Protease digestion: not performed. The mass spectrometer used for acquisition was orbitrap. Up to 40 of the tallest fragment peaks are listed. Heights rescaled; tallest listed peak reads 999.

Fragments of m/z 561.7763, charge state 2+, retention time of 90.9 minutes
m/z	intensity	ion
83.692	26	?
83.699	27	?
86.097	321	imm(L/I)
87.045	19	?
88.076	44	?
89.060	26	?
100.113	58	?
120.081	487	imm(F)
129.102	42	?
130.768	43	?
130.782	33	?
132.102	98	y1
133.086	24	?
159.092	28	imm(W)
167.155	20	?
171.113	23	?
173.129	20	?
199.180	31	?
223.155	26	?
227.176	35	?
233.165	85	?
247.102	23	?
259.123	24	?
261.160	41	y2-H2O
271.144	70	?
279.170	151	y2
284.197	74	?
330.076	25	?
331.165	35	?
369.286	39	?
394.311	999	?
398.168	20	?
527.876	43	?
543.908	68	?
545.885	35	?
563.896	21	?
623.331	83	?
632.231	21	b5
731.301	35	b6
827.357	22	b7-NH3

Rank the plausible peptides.
WEDNSVIFL
Probability correct: 99%

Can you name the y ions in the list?
y1 and y2.

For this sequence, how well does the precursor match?
A theoretical m/z of 561.7769 puts the error at -1.1 ppm.